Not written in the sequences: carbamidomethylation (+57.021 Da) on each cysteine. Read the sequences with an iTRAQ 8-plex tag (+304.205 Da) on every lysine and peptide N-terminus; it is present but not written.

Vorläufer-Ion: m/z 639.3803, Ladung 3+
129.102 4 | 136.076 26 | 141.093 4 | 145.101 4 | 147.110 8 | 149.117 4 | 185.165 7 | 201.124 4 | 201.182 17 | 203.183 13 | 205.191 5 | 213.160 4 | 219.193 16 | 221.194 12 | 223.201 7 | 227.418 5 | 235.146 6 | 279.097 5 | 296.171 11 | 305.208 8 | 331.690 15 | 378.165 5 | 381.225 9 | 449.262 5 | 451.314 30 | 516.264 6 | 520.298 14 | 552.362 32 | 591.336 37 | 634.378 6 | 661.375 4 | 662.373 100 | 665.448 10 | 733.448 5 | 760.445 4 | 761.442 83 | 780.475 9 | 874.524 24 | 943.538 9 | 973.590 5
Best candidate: GSAAAVIVYDITK
Posterior probability: 0.99
Precursor error: -2.6 ppm
Cleavages seen: 11 of 12
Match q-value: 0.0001
Precursor neutral mass: 1915.119 Da
Residues the ladder does not order: G1-S2
Peak assignments:
451.31	y1
552.36	y2
665.45	y3
780.48	y4
943.54	y5
449.26	b2
520.30	b3
591.34	b4
662.37	b5
761.44	b6
874.52	b7
973.59	b8
634.38	a5
733.45	a6
185.17	int(VI-CO)
213.16	int(VI)
279.10	int(YD)
378.17	int(VYD)
136.08	immonium Y
305.21	intact tag

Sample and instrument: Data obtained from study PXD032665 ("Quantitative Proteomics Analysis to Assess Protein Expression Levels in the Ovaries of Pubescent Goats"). Source organism: Capra hircus. Conditions of this sample: strain: Anhui white goat; material: ovary; itraq mix: prepubertal and pubertal ovaries. The proteins were cleaved with trypsin. The instrument used was Q Exactive HF.